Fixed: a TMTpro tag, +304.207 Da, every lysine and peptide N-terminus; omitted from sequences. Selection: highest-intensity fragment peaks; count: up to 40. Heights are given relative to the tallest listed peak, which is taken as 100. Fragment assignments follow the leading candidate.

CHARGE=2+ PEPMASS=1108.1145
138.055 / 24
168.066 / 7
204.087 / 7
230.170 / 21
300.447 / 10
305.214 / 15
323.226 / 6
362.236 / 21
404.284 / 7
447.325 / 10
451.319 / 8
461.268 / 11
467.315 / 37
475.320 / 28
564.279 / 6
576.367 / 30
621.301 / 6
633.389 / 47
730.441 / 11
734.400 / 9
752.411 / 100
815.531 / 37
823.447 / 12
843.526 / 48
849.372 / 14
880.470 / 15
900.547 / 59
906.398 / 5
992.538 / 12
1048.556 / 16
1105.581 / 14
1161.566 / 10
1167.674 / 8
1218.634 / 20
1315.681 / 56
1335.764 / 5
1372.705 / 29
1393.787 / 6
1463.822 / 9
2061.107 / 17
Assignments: none
Proposed sequence: unknown
Precursor neutral mass: 2214.214 Da

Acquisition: Biological source: Homo sapiens. SP3 digestion with Lys-C/trypsin, serial TiO2 then Fe-NTA phosphopeptide enrichment, TMTpro labelling, high-pH reversed-phase fractionation into 12 fractions, nanoLC C18 on Q Exactive HF-X, MS2 by HCD. Sample conditions: material: left ventricular myocardium. Proteolysis: trypsin. Spectra from Q Exactive HF-X. Multiply charged fragments may be listed at their singly charged m/z, since the data were charge-deconvoluted.